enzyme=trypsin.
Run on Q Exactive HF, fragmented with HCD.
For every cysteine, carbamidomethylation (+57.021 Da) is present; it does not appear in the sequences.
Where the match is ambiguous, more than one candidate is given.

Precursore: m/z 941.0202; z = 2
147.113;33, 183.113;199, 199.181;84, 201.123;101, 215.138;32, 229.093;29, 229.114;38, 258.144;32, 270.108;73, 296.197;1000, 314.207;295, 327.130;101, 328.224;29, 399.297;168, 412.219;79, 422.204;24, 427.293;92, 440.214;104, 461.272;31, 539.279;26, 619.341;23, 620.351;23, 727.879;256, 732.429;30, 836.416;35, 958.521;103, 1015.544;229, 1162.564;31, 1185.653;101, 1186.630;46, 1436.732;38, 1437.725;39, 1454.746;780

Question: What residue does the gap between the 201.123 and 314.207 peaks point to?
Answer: Observed difference: 113.084. Matching residue: leucine or isoleucine (L/I). Residue mass: 113.084.

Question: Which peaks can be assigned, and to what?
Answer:
147.113,y1+ +K
461.272,y4+ +SVQ
619.341,y6+ +SA
732.429,y7+ +I
958.521,y9+ +PE
1015.544,y10+ +G
1185.653,y12+ +GI
1454.746,y15+ +PGD
727.879,y15++
201.123,b2+ +VT
314.207,b3+ +L
427.293,b4+ +I
258.144,y2-NH3+
1436.732,y15-H2O+
1437.725,y15-NH3+
183.113,b2-H2O+
296.197,b3-H2O+
399.297,a4+
215.138,TL internal
270.108,PGD internal
327.130,PGDG internal
328.224,TLI internal
440.214,PGDGI internal

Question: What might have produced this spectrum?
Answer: VTLIPGDGIGPEISASVQK (0.99)

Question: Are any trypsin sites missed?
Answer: Missed cleavages: none.